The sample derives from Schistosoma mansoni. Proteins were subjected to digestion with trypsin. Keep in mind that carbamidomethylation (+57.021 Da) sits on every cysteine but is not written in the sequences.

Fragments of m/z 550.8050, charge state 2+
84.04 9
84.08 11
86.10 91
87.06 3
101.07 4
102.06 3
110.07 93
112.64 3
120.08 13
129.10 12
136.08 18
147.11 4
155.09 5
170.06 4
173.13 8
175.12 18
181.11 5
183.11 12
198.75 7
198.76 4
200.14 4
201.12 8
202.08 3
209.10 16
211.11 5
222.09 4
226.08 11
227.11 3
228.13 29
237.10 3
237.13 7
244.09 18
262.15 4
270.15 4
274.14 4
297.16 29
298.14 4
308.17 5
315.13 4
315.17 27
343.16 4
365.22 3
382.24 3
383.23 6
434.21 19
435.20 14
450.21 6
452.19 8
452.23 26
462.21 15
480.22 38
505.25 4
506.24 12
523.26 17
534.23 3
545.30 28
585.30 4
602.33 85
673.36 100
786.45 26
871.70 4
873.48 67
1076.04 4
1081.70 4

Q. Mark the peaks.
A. 175.12 (y1); 262.15 (y2); 545.30 (y5); 602.33 (y6); 673.36 (y7); 786.45 (y8); 873.48 (y9); 228.13 (b2); 315.17 (b3); 585.30 (y6-NH3); 211.11 (b2-NH3); 297.16 (b3-H2O); 298.14 (b3-NH3); 200.14 (a2); 173.13 (int SL-CO); 183.11 (int SL-H2O); 201.12 (int SL); 202.08 (int NS); 274.14 (int SVS); 86.10 (immonium L/I); 87.06 (immonium N)

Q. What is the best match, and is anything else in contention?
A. {"LNSLAGPSVSR": "99%"}

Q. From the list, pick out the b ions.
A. b2 and b3.

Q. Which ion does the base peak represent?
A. The peak at m/z 673.36 is the ion y7, which here means the last 7 residues (AGPSVSR), charge 1+.

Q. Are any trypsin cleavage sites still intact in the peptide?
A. No, none.

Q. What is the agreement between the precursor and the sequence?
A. The m/z calculates to 550.8066, so the error is -2.8 ppm.